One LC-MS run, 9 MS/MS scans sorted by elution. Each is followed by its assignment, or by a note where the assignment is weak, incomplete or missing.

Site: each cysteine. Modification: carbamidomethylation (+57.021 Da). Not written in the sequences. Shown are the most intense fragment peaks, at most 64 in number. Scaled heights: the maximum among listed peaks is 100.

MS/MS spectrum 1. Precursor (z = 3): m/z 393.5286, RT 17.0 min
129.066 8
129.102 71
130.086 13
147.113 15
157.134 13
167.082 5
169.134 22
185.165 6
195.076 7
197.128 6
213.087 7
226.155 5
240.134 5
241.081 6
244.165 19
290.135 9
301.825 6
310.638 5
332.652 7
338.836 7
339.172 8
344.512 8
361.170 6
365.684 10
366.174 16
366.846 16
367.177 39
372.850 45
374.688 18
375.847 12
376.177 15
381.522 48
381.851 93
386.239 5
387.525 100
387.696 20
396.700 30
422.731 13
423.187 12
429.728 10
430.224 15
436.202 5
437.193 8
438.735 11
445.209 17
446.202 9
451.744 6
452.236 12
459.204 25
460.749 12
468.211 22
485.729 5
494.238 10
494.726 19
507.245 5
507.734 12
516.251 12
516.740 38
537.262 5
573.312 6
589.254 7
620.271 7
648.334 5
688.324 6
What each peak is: -
Putative peptide: no peptide assigned

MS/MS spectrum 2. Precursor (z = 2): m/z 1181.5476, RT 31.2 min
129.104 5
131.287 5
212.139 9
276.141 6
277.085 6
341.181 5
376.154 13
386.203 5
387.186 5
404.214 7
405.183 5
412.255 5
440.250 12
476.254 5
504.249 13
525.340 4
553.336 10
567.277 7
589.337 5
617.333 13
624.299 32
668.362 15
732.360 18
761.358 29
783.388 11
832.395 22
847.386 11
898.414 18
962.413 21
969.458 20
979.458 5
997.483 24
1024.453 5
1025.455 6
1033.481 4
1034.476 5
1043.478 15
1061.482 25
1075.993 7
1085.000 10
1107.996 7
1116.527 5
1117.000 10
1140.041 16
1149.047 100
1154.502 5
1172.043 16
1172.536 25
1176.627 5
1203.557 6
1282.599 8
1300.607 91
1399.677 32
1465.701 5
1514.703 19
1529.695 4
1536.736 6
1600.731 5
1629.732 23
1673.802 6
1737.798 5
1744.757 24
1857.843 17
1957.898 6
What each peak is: 212.14 is b2-64, 276.14 is b2, 277.09 is internal M[Oxidation]E, 341.18 is b3-64, 376.15 is internal M[Oxidation]EV, 386.20 is y3-18, 387.19 is y3-17, 404.21 is y3, 405.18 is b3, 440.25 is b4-64, 476.25 is a4, 504.25 is b4, 553.34 is b5-64, 567.28 is y4, 589.34 is a5, 617.33 is b5, 624.30 is y5, 668.36 is b6-64, 732.36 is b6, 761.36 is y6, 783.39 is b7-64, 832.40 is y7, 847.39 is b7, 898.41 is b8-64, 962.41 is b8, 969.46 is y8, 997.48 is b9-64, 1033.48 is a9, 1034.48 is a9 isotope, 1043.48 is b18^2, 1061.48 is b9, 1085.00 is y19-64^2, 1108.00 is b19^2, 1116.53 is y9, 1117.00 is y19^2, 1149.05 is precursor-64^2, 1172.04 is precursor-18^2, 1172.54 is precursor-17^2, 1203.56 is y10, 1282.60 is y11-18, 1300.61 is y11, 1399.68 is y12, 1465.70 is b13-64, 1514.70 is y13, 1529.70 is b13, 1536.74 is b14-64, 1600.73 is b14, 1629.73 is y14, 1673.80 is b15-64, 1737.80 is b15, 1744.76 is y15, 1857.84 is y16
Putative peptide: KM[Oxidation]EVIDDDVPSFHAHGYQEK at M+1
How sure: very strong, 99%

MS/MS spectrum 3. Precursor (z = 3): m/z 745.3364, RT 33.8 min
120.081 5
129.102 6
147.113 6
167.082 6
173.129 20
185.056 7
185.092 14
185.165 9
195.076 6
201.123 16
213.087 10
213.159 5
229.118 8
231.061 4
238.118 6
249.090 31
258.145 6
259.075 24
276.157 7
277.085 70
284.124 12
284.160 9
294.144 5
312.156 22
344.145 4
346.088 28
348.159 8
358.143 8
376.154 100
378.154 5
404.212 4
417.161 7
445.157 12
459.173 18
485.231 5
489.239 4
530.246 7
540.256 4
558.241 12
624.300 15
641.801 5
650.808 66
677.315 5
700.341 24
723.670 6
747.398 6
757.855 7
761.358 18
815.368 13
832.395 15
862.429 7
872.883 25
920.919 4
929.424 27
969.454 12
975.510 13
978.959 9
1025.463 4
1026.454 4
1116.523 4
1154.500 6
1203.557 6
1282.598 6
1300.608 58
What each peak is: 120.08 is Imm-F, 129.10 is y1-18, 147.11 is y1, 167.08 is internal PS-18, 185.09 is internal PS, 185.17 is internal VI-28, 201.12 is internal EV-28, 213.09 is b2-64, 213.16 is internal VI, 229.12 is internal EV, 231.06 is internal DD, 249.09 is a2, 258.15 is y2-18, 259.08 is b2-18, 276.16 is y2, 277.09 is b2, 284.16 is internal VPS, 312.16 is b3-64, 344.15 is internal IDD, 346.09 is internal DDD, 348.16 is a3, 358.14 is b3-18, 376.15 is b3, 404.21 is y3, 445.16 is internal DDDV, 459.17 is internal IDDD, 485.23 is y8^2, 489.24 is b4, 540.26 is internal PSFHA, 624.30 is y5, 641.80 is y11-18^2, 650.81 is y11^2, 677.32 is internal PSFHAH, 700.34 is y12^2, 723.67 is precursor-64^3, 757.86 is y13^2, 761.36 is y6, 815.37 is y14^2, 832.40 is y7, 872.88 is y15^2, 920.92 is y16-17^2, 929.42 is y16^2, 969.45 is y8, 978.96 is y17^2, 1116.52 is y9, 1203.56 is y10, 1282.60 is y11-18, 1300.61 is y11
Putative peptide: M[Oxidation]EVIDDDVPSFHAHGYQEK at M+1
How sure: very strong, 99%

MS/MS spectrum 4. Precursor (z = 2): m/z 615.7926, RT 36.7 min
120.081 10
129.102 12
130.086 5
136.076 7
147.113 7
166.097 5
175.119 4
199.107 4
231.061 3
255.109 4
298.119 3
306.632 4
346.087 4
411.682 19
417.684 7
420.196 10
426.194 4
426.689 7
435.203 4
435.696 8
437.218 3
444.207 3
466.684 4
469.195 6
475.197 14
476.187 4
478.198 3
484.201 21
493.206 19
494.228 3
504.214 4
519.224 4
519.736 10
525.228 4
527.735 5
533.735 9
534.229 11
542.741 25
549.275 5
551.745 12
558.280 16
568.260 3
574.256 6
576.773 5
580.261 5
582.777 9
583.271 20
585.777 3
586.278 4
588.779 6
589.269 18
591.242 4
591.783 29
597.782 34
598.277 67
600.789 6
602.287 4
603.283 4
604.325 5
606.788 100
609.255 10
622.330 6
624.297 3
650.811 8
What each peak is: -
Putative peptide: no reliable match

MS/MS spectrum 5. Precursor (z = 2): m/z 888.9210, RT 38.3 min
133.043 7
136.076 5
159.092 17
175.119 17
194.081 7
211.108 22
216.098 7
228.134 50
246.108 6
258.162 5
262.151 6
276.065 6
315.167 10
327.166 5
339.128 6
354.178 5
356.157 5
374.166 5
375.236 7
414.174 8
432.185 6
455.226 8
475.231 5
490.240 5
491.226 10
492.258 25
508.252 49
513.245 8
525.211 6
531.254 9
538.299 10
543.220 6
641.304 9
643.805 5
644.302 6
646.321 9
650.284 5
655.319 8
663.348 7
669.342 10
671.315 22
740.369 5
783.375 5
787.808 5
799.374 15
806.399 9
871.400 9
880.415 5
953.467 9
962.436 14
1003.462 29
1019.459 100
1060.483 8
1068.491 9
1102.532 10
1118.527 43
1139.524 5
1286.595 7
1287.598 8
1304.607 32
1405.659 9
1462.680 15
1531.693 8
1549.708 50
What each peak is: 136.08 is Imm-Y, 159.09 is Imm-W, 175.12 is y1, 211.11 is b2-17, 216.10 is internal QS, 228.13 is b2, 246.11 is internal SGT, 315.17 is b3, 354.18 is b4-18, 374.17 is internal QSGT, 432.19 is internal SGTW, 455.23 is b5-18, 490.24 is y4-18, 491.23 is y4-17, 508.25 is y4, 641.30 is b6-18, 671.32 is y5, 740.37 is b7-18, 799.37 is y6, 880.42 is precursor-17^2, 962.44 is y7, 1019.46 is y8, 1118.53 is y9, 1304.61 is y10, 1405.66 is y11, 1462.68 is y12, 1531.69 is y13-18, 1549.71 is y13
Putative peptide: VQSGTWVGYQYP[Oxidation]GYR
How sure: moderate, 70%
Runners-up: anything else - very weak, 30%

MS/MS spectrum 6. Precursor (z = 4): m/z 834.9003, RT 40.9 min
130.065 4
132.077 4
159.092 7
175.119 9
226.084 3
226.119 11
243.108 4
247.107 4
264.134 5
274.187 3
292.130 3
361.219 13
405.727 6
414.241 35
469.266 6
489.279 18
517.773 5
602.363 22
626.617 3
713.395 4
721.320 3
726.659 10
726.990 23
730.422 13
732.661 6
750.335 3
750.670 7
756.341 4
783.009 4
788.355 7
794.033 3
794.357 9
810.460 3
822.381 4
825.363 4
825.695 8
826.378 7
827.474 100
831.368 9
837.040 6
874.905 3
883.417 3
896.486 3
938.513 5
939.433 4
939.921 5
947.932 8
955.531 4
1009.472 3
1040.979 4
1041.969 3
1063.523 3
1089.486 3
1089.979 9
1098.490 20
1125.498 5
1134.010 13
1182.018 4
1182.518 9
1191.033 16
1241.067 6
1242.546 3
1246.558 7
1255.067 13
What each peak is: 159.09 is Imm-W, 175.12 is y1, 226.12 is internal QP, 243.11 is internal NQ, 264.13 is a2, 274.19 is y2, 292.13 is b2, 361.22 is y3, 405.73 is y7-17^2, 414.24 is y7^2, 469.27 is y8-18^2, 489.28 is y4, 602.36 is y5, 713.40 is y6-17, 730.42 is y6, 732.66 is b16^3, 756.34 is b17^3, 794.36 is b18^3, 827.47 is y7, 837.04 is b19^3, 874.91 is b13-17^2, 883.42 is b13^2, 938.51 is y8-17, 947.93 is b14^2, 955.53 is y8, 1009.47 is b8, 1040.98 is b15^2, 1089.49 is b16-18^2, 1089.98 is b16-17^2, 1098.49 is b16^2, 1125.50 is b17-17^2, 1134.01 is b17^2, 1182.02 is b18-18^2, 1182.52 is b18-17^2, 1191.03 is b18^2, 1246.56 is b19-17^2, 1255.07 is b19^2
Putative peptide: QYVFERGEYRHWNEWDANQPQLQSVR at M+1
How sure: very strong, 99%

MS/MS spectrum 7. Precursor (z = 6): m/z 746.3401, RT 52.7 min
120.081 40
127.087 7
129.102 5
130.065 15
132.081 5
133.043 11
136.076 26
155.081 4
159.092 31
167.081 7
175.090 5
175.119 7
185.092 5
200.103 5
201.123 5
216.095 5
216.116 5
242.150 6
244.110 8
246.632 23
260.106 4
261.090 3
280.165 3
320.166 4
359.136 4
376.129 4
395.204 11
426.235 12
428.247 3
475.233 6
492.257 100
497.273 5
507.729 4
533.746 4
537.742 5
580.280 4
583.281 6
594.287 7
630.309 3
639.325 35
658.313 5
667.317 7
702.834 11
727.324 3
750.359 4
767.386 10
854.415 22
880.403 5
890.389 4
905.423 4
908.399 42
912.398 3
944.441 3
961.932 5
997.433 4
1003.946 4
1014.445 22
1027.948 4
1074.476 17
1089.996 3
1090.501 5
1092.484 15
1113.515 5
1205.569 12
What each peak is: 120.08 is Imm-F, 127.09 is internal PG-28, 133.04 is Imm-C(cam), 136.08 is Imm-Y, 155.08 is internal PG, 159.09 is Imm-W, 167.08 is internal PS-18, 175.12 is y1, 185.09 is internal PS, 200.10 is internal QA, 201.12 is internal LS, 242.15 is internal LQ, 244.11 is internal GW, 246.63 is y4^2, 260.11 is internal VC, 320.17 is y5^2, 359.14 is internal GWD, 376.13 is internal CSQ, 395.20 is y3, 426.24 is internal PSLQ, 428.25 is b4, 475.23 is y4-17, 492.26 is y4, 497.27 is b5-18, 507.73 is y8^2, 537.74 is b10-18^2, 594.29 is b11-18^2, 630.31 is b6, 639.33 is y5, 658.31 is b12-18^2, 667.32 is b12^2, 702.83 is b13^2, 727.32 is b7-18, 750.36 is y6-17, 767.39 is y6, 854.42 is y7, 880.40 is a8, 890.39 is b8-18, 908.40 is b8, 944.44 is y16^2, 1014.45 is y8, 1074.48 is b10-18, 1090.00 is y19^2, 1090.50 is y19^2 isotope, 1092.48 is b10, 1113.52 is y9, 1205.57 is b11
Putative peptide: KGELSDDYPSLQAMGWDGNEVGSFHVHSGAWVCSQFPGYR at M+2
How sure: strong, 85%
Runners-up: anything else - very weak, 15%

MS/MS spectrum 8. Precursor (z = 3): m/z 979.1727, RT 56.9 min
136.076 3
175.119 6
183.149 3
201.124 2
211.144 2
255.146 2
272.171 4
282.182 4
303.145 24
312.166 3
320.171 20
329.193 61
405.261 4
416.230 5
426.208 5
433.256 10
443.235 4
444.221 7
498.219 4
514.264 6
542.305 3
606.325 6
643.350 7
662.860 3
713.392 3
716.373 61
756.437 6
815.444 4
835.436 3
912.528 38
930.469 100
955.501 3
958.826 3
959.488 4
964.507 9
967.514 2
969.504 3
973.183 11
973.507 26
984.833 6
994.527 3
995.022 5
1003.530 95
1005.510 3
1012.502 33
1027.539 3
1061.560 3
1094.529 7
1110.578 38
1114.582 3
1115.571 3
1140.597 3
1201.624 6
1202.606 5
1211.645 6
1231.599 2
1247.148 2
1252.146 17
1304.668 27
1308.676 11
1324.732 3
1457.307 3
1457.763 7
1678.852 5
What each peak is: -
Putative peptide: unknown

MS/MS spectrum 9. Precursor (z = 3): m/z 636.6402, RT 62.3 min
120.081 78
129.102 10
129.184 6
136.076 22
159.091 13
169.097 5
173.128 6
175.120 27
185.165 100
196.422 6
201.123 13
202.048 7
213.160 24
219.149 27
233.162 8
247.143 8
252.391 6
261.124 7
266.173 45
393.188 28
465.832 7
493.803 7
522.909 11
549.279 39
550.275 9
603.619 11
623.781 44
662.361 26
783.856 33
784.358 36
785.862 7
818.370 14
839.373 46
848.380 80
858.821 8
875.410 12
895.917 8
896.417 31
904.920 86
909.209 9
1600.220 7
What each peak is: 120.08 is Imm-F, 136.08 is Imm-Y, 159.09 is Imm-W, 175.12 is y1, 185.17 is a2, 213.16 is b2, 522.91 is y12^3, 549.28 is y4, 603.62 is y14^3, 662.36 is y5, 783.86 is y12^2, 784.36 is y12^2 isotope, 839.37 is y13-18^2, 848.38 is y13^2, 895.92 is y14-18^2, 904.92 is y14^2
Putative peptide: VLEGAWIFYELPNYR + a calcium ion in place of two protons (+37.947 Da) (site open)
How sure: weak, 40%
Runners-up: anything else - weak, 60%

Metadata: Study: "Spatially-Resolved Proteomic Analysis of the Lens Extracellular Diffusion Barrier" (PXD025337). The sample was taken from Bos taurus. Experimental condition: material: lens cortex (laser capture microdissected). Protease for the digest: trypsin. The spectra come from Q Exactive Plus, and fragmentation was by HCD.